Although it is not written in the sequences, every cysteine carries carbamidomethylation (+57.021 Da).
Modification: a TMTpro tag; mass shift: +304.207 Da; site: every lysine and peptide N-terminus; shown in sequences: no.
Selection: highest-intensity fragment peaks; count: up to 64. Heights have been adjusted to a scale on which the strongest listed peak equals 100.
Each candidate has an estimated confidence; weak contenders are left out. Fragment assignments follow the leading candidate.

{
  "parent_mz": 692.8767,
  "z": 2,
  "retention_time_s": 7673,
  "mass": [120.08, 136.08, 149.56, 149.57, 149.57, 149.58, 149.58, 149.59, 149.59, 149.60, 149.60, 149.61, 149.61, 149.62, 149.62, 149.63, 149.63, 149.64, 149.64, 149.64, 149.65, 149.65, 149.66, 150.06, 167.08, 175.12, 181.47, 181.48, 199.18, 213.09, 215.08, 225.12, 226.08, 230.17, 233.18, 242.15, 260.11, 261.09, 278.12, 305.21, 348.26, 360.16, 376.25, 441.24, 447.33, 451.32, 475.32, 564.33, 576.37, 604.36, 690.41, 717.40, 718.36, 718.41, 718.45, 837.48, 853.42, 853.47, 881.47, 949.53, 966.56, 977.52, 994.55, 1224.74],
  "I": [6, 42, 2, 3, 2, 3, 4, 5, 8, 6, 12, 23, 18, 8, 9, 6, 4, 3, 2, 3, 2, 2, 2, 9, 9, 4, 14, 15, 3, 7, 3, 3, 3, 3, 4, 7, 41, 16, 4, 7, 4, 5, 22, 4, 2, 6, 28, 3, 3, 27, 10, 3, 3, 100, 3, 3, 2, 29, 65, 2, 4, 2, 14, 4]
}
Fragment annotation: [(150.06, "y1 +M"), (278.12, "y2 +Q"), (376.25, "b1 +A"), (475.32, "b2 +V"), (604.36, "b3 +E"), (718.41, "b4 +N"), (881.47, "b5 +Y"), (994.55, "b6 +L"), (260.11, "y2-H2O"), (261.09, "y2-NH3"), (977.52, "b6-NH3"), (348.26, "a1"), (447.33, "a2"), (576.37, "a3"), (690.41, "a4"), (853.47, "a5"), (966.56, "a6"), (242.15, "int IQ"), (136.08, "immonium Y"), (305.21, "whole tag")]
Sequence: AVENYLIQM
Confidence: 99%
Modified residues: only the fixed ones; Chemical formula: C56[13C]7H102N12[15N]2O18S; Calculated monoisotopic mass: 1383.7393 Da; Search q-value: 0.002

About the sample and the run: Species in the dataset: Homo sapiens and Mus musculus. Sample conditions: run type: fraction series; material: hippocampus; tmt channels: wild type and Crbn knockout mice (4 each); fraction: 10. Digestion was done with trypsin. These are HCD spectra acquired on Orbitrap Eclipse.